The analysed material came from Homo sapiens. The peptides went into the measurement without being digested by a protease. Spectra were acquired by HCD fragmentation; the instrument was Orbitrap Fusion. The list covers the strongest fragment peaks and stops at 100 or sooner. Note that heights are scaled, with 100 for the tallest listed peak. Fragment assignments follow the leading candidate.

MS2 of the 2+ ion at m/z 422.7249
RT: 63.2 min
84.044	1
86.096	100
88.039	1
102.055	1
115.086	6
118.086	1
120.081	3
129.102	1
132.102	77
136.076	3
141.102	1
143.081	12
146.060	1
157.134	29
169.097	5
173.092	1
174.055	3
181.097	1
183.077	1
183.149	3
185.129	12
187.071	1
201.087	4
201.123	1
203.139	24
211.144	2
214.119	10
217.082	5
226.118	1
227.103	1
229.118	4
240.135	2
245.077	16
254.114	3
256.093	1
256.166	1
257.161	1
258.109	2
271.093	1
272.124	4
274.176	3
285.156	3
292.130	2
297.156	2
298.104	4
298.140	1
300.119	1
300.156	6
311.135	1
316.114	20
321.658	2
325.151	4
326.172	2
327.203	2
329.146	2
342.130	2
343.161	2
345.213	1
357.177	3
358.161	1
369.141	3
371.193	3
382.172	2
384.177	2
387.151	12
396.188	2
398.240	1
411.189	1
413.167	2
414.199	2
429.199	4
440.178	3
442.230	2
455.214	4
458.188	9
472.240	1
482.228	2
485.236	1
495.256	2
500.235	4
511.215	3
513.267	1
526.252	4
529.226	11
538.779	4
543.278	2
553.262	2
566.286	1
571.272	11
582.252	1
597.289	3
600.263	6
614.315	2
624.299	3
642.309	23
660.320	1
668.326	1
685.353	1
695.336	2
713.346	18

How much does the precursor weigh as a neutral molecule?
Taking the proton mass 1.00728 off the m/z and then multiplying by 2 gives 843.435 Da.

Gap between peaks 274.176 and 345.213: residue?
The gap comes to 71.037. The residue that fits is alanine (A), residue mass 71.037.

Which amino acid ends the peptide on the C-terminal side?
That is leucine or isoleucine (L/I).

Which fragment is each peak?
84.044 immonium E-H2O, 86.096 immonium L/I, 88.039 immonium D, 102.055 immonium E, 115.086 int(AA-CO), 132.102 y1, 143.081 int(AA), 157.134 a2, 173.092 int(EA-CO), 183.077 int(EA-H2O), 185.129 b2, 201.087 int(EA), 201.123 int(LD-CO), 203.139 y2, 214.119 int(AAA), 217.082 int(DE-CO), 229.118 int(LD), 245.077 int(DE), 254.114 int(EAA-H2O), 256.166 y3-H2O, 272.124 int(EAA), 274.176 y3, 285.156 int(AAAA), 298.104 int(DEA-H2O), 300.156 b3, 316.114 int(DEA), 327.203 y4-H2O, 343.161 int(EAAA), 345.213 y4, 358.161 int(LDE), 387.151 int(DEAA), 411.189 b4-H2O, 429.199 b4, 472.240 a5, 482.228 b5-H2O, 500.235 b5, 543.278 a6, 553.262 b6-H2O, 571.272 b6, 614.315 a7, 624.299 b7-H2O, 642.309 b7, 660.320 y7, 685.353 a8, 695.336 b8-H2O, 713.346 b8

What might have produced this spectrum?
{"ALDEAAAAL": "near certain, 98%"}

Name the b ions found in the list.
b2, b3, b4, b5, b6, b7 and b8.

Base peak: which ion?
m/z 86.096 is identified as immonium L/I, representing the immonium ion of leucine or isoleucine.

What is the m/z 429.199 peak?
Ion: b4. m/z: 429.199. Corresponds to the first 4 residues (ALDE), charge 1+.